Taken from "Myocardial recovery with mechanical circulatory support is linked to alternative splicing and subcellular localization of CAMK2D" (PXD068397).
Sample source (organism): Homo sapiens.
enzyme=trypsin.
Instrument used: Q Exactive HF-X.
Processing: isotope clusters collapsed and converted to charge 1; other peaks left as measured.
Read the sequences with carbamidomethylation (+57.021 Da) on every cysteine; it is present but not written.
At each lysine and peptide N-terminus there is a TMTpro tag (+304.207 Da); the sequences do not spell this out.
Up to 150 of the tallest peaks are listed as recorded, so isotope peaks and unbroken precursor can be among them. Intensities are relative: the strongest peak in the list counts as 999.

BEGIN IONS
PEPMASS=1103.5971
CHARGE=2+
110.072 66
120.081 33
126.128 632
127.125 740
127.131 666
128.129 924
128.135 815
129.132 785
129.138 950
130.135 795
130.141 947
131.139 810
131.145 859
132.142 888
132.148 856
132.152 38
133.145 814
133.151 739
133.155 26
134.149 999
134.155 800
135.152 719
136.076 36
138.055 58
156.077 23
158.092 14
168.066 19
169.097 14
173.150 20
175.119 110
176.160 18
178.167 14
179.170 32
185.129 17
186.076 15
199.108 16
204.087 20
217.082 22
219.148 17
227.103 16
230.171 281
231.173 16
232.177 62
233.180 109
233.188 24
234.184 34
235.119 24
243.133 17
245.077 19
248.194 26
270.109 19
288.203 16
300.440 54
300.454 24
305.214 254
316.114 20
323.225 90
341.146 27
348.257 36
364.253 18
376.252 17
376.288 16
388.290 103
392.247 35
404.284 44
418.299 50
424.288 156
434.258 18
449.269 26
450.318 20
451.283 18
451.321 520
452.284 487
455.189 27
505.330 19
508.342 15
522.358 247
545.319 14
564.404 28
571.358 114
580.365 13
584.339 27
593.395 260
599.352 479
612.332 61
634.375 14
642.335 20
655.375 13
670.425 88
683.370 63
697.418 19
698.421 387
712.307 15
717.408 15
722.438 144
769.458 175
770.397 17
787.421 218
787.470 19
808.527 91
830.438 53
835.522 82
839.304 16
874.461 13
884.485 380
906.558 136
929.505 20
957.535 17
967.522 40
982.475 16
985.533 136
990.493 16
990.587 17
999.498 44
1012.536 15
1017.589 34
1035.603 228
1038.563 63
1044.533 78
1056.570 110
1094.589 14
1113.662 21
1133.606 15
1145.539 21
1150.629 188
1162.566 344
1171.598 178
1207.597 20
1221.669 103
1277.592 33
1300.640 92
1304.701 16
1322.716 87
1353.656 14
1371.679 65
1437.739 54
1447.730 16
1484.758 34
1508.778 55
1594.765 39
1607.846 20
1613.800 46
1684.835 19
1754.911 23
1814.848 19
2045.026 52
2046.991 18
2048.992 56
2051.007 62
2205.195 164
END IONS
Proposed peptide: FFVADTAN(deam)EALEAAK
Match probability: 99%
Alternative assignments: nothing close
Mods: deamidation on N8 | Calculated monoisotopic mass: 2205.1814 Da | Precursor mass error: -0.8 ppm | From protein: Succinate--CoA ligase [GDP-forming] subunit beta, mitochondrial (SUCLG2, Q96I99) | Neutral mass: 2205.180 Da
Peak assignments: 120.081 = immonium F; 126.128 = reporter ion; 127.125 = reporter ion; 127.131 = reporter ion; 128.129 = reporter ion; 128.135 = reporter ion; 129.132 = reporter ion; 129.138 = reporter ion; 130.135 = reporter ion; 130.141 = reporter ion; 131.139 = reporter ion; 131.145 = reporter ion; 132.142 = reporter ion; 132.148 = reporter ion; 132.152 = reporter ion; 133.145 = reporter ion; 133.151 = reporter ion; 133.155 = reporter ion; 134.149 = reporter ion; 134.155 = reporter ion; 135.152 = reporter ion; 185.129 = AL internal; 217.082 = DT internal; 243.133 = LE internal; 245.077 = N(deam)E internal; 305.214 = cleaved tag; 316.114 = AN(deam)E internal; 424.288 = a1; 451.321 = y1; 452.284 = b1; 505.330 = y2-17; 522.358 = y2; 571.358 = a2; 593.395 = y3; 599.352 = b2; 670.425 = a3; 698.421 = b3; 722.438 = y4; 769.458 = b4; 835.522 = y5; 884.485 = b5; 906.558 = y6; 957.535 = a6; 967.522 = b6-18; 985.533 = b6; 1017.589 = y7-18; 1035.603 = y7; 1038.563 = b7-18; 1056.570 = b7; 1094.589 = parent-18^2+; 1133.606 = y8-17; 1150.629 = y8; 1171.598 = b8; 1221.669 = y9; 1300.640 = b9; 1304.701 = y10-18; 1322.716 = y10; 1353.656 = b10-18; 1371.679 = b10; 1437.739 = y11; 1484.758 = b11; 1508.778 = y12; 1607.846 = y13; 1613.800 = b12; 1684.835 = b13; 1754.911 = y14